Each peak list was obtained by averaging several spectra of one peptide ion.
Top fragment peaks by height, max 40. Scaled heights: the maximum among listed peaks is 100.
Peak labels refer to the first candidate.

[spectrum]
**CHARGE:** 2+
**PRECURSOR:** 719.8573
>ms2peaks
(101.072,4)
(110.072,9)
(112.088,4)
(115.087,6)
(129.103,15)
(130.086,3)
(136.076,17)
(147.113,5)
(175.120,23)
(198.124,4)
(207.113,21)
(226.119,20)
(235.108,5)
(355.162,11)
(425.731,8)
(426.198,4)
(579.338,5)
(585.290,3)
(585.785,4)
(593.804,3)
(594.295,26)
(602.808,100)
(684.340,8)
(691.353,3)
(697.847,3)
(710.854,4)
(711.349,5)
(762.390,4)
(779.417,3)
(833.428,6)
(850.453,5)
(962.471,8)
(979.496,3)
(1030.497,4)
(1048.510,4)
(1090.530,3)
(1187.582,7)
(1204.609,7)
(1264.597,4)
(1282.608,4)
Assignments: 175.120 y(1) +R; 579.338 y(4) +FTR; 779.417 y(6) +AE; 850.453 y(7) +A; 425.731 y(7)^2; 979.496 y(8) +E; 1204.609 y(10) +PQ; 602.808 y(10)^2; 684.340 y(11)^2 +Y; 235.108 b(2) +AY; 1264.597 b(11); 691.353 y(5)-NH3; 762.390 y(6)-NH3; 833.428 y(7)-NH3; 962.471 y(8)-NH3; 1090.530 y(9)-NH3; 1187.582 y(10)-NH3; 593.804 y(10)-H2O^2; 594.295 y(10)-NH3^2; 207.113 a(2); 710.854 precursor-H2O^2; 711.349 precursor-NH3^2; 198.124 internal PQ-CO; 226.119 internal PQ; 355.162 internal PQE; 426.198 internal PQEA; 101.072 Imm-Q; 112.088 Imm-R-NH3; 136.076 Imm-Y
Suggested sequence: AYPQEAAEFTRR (99%)
Formula: C63H95N19O20 | Matched intensity: 84% | Bonds covered: 7 of 11 | Protein match: Transketolase 1 (tktA, P27302) | Residues: 317-328 | Taxon: Escherichia coli | Residues whose order the peaks leave open: P3-Q4, A7-E8, F9-R11

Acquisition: Sample from Escherichia coli. Fragmentation mode: HCD.